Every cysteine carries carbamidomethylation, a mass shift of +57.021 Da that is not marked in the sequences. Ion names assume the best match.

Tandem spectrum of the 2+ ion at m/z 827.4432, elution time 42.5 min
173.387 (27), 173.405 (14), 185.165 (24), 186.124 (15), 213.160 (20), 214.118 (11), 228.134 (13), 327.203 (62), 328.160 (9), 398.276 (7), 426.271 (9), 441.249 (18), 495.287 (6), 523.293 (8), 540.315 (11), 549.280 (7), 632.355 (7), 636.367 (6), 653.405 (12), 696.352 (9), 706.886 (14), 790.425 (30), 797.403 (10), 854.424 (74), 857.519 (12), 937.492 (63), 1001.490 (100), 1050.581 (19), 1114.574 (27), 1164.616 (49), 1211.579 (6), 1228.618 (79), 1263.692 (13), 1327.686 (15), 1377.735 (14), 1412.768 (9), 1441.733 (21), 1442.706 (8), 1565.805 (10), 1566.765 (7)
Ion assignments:
- 549.28: y4
- 696.35: y5
- 797.40: y6
- 854.42: y7
- 1001.49: y8
- 1114.57: y9
- 1228.62: y10
- 1327.69: y11
- 1441.73: y12
- 213.16: b2
- 327.20: b3
- 426.27: b4
- 540.32: b5
- 653.41: b6
- 632.36: y5-CH4SO
- 790.43: y7-CH4SO
- 937.49: y8-CH4SO
- 1050.58: y9-CH4SO
- 1164.62: y10-CH4SO
- 1263.69: y11-CH4SO
- 1377.74: y12-CH4SO
- 523.29: b5-NH3
- 636.37: b6-NH3
- 185.17: a2
- 398.28: a4
- 186.12: int(NV-CO)
- 214.12: int(NV)
- 228.13: int(IN)
- 328.16: int(NVN)
- 441.25: int(INVN)
Rank 1: VINVNLFGTFNM(ox)LR
Match confidence: almost certain, 99%
Modified residues: oxidation on M12
Molecular formula: C75H120N20O20S
Precursor mass error: +0.6 ppm
Matched intensity: 87%
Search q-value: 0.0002
Protein: 3-oxoacyl-[acyl-carrier-protein] reductase FabG (fabG1, A0A0D8FXX1)
Protein positions: 110-123
Precursor neutral mass: 1652.872 Da

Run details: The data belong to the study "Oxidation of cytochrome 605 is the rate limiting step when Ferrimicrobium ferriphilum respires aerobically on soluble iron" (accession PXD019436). Sample species: Ferrimicrobium acidiphilum DSM 19497. Conditions of this sample: run type: fraction series; strain: DSM 19497; material: cells; fraction: basic reverse phase fraction 07. Protease: trypsin. Run on Orbitrap Fusion, fragmented with HCD.